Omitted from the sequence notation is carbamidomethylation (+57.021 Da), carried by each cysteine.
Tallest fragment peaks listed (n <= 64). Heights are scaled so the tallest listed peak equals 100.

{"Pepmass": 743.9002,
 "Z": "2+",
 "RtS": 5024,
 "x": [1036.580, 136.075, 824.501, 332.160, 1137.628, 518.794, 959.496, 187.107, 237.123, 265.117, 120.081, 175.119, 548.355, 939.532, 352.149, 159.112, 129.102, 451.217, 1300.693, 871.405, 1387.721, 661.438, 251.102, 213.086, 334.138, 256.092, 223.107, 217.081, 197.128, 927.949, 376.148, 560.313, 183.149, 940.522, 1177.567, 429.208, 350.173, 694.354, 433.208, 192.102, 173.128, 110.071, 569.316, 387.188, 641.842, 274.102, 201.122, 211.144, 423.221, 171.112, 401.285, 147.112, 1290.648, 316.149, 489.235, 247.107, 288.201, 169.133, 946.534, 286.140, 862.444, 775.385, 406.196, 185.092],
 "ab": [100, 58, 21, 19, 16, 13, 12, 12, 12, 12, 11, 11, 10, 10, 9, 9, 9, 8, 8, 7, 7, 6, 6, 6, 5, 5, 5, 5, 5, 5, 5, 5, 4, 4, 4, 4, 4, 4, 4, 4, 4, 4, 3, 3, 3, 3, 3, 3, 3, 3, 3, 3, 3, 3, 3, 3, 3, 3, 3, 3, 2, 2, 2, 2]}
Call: VSYTPDYIFLLR
Probability correct: 99%
Formula: C72H107N15O19; Matched intensity: 78%; Backbone bonds with an ion: 11 of 11; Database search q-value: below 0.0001; Organism: Nasonia vitripennis; Stretches of unproven order: none
Matched peaks:
120.081 → immonium F
136.075 → immonium Y
159.112 → a(2)
175.119 → y(1)
185.092 → PD-28 internal
187.107 → b(2)
213.086 → PD internal
223.107 → SY-28 internal
237.123 → YT-28 internal
247.107 → YT-18 internal
251.102 → SY internal
265.117 → YT internal
288.201 → y(2)
332.160 → b(3)-18
334.138 → SYT-18 internal
350.173 → b(3)
352.149 → SYT internal
376.148 → PDY internal
401.285 → y(3)
423.221 → a(4)
433.208 → b(4)-18
451.217 → b(4)
489.235 → PDYI internal
518.794 → y(8)^2
548.355 → y(4)
560.313 → y(9)-18^2
569.316 → y(9)^2
641.842 → y(10)-18^2
661.438 → y(5)
824.501 → y(6)
939.532 → y(7)
1036.580 → y(8)
1137.628 → y(9)
1300.693 → y(10)
1387.721 → y(11)

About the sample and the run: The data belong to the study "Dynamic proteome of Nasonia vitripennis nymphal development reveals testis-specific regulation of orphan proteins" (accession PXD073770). Sample source (organism): Nasonia vitripennis. For digestion, trypsin was used. Data acquired on Q Exactive HF.